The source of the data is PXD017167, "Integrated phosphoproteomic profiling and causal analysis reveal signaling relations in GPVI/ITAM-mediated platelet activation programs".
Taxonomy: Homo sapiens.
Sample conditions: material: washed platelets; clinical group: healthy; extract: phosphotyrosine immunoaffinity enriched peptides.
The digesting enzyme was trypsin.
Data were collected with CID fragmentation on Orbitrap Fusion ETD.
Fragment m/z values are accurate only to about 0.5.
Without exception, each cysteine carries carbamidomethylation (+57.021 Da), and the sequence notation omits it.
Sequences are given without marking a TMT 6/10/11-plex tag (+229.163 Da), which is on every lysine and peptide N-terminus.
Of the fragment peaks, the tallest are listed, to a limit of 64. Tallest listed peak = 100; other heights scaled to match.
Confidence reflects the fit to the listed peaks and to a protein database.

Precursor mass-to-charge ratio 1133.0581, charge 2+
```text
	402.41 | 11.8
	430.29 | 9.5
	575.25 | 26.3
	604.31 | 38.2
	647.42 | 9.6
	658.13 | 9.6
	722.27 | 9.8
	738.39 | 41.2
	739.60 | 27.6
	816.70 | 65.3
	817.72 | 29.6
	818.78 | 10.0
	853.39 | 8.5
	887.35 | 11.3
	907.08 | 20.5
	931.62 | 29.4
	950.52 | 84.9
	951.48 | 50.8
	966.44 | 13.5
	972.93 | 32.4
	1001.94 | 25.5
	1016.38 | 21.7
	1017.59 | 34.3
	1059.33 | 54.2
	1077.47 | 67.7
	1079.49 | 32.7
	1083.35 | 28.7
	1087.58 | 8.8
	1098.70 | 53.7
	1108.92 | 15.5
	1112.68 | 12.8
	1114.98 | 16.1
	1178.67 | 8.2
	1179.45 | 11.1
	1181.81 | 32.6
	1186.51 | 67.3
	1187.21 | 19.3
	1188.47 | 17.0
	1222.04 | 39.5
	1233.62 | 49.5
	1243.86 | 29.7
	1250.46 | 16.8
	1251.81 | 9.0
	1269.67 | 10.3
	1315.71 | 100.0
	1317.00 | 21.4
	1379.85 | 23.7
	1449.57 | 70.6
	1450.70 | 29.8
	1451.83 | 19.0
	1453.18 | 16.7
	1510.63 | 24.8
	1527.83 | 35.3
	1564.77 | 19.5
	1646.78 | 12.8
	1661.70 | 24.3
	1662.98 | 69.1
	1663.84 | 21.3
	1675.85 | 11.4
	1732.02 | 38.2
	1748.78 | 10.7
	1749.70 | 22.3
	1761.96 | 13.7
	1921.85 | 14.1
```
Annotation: 1315.71 (b11) | 950.52 (y8) | 1449.57 (y13) | 1186.51 (b10) | 816.70 (b6) | 951.48 (y8 13C) | 738.39 (y6) | 604.31 (b4) | 1527.83 (b13) | 1079.49 (y9) | 1450.70 (y13 13C) | 817.72 (b6 13C) | 1661.70 (y15) | 1016.38 (b8) | 1564.77 (y14) | 1761.96 (b15) | 1646.78 (a14) | 402.41 (a2) | 887.35 (b7) | 1748.78 (y16) | 430.29 (b2) | 1087.58 (b9) | 853.39 (y7) | 1178.67 (y10)
Top candidate: SLSSPDAEAVEPDFSSIER
Est. probability: 99%
Molecular formula: C94[13C]4H154N23[15N]O37 | Precursor error: +0.2 ppm | Explained intensity: 44% | Bonds covered: 13 of 18 | Taxon: Homo sapiens | Observed mass: 2264.102 Da